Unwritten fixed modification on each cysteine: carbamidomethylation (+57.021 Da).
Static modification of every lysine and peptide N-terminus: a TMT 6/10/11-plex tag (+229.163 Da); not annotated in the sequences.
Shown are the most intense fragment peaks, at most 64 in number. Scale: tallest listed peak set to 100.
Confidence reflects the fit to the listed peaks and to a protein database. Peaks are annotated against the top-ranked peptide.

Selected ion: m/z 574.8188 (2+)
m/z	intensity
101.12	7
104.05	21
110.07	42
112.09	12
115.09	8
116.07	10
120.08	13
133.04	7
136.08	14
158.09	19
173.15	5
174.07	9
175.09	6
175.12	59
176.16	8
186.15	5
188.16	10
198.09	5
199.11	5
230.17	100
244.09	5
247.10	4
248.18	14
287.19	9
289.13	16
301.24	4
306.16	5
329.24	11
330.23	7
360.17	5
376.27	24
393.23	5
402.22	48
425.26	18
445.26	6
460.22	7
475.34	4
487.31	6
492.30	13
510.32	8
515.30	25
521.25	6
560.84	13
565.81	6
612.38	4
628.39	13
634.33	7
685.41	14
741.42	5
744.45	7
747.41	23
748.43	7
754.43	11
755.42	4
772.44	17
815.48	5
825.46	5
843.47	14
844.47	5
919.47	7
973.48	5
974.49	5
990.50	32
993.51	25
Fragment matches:
m/z 175.12: y_1
m/z 306.16: y_2
m/z 521.25: y_5
m/z 634.33: y_6
m/z 747.41: y_7
m/z 287.19: b_1
m/z 402.22: b_2
m/z 515.30: b_3
m/z 628.39: b_4
m/z 685.41: b_5
m/z 772.44: b_6
m/z 843.47: b_7
m/z 158.09: y_1-NH3
m/z 289.13: y_2-NH3
m/z 360.17: y_3-NH3
m/z 754.43: b_6-H2O
m/z 825.46: b_7-H2O
m/z 487.31: a_3
m/z 744.45: a_6
m/z 815.48: a_7
m/z 565.81: p-H2O²⁺
m/z 104.05: M immonium
m/z 112.09: R-NH3 immonium
m/z 230.17: intact tag
Matches:
  GDILGSAMR (confidence 99%)
Modified residues: only the fixed ones
Molecular formula: C45[13C]4H86N13[15N]O15S
Theoretical neutral mass: 1147.6222 Da
Matched intensity: 53%
Cleavages seen: 8 of 8
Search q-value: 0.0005
Measured neutral mass: 1147.623 Da
Peptide ends: one end was not made by the enzyme
Order taken from the database: none

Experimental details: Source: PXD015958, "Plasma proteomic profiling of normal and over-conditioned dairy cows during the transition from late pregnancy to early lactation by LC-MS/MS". Sample: Bos taurus. Digestion was done with trypsin. Instrument used: Q Exactive Plus.